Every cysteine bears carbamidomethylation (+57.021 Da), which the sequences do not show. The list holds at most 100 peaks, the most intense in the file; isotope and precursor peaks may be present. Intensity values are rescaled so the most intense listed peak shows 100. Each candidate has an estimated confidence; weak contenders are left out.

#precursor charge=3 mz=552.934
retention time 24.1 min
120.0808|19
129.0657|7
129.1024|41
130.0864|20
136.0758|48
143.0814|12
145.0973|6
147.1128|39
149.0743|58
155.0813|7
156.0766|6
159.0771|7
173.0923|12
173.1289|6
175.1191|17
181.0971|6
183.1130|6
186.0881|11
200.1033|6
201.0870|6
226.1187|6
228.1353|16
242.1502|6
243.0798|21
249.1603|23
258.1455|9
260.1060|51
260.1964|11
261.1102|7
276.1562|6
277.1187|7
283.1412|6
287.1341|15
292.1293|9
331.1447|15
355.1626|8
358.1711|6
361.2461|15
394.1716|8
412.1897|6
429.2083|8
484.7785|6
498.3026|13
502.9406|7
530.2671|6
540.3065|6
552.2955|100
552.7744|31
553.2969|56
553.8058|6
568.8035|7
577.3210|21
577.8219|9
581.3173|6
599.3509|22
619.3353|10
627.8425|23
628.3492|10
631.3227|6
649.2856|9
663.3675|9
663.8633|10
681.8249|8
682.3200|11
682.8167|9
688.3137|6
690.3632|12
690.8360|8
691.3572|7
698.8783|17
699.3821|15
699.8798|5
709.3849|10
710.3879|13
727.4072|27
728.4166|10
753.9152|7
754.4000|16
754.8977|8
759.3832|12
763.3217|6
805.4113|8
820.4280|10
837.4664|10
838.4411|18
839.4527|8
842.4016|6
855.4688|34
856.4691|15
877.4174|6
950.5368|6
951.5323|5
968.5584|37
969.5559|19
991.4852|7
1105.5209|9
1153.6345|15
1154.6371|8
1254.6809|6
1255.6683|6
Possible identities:
  IYQFNGETANKDEK, high, 99%
Calculated monoisotopic mass: 1655.7791 Da
Explained intensity: 22%
Measured neutral mass: 1655.780 Da
Stretches of unproven order: I1-Y2, Q3-F4, G6-E7, T8-D12
Ion assignments: imm(F) (120.08) | y1-H2O (129.10) | y1-NH3 (130.09) | imm(Y) (136.08) | y1 (147.11) | a2 (249.16) | y2-H2O (258.15) | y2 (276.16) | internal TAN (287.13) | internal NKD (358.17) | internal ANKD (429.21) | b5-NH3 (649.29) | y12-H2O++ (681.82) | b12-H2O++ (682.32) | b12-H2O++ iso1 (682.82) | y12++ (690.84) | y7 (805.41) | y9 (991.49) | y10 (1105.52)

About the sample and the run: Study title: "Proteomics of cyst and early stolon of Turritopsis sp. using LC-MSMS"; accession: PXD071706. Protease for the digest: trypsin. Setup: LTQ Orbitrap, HCD.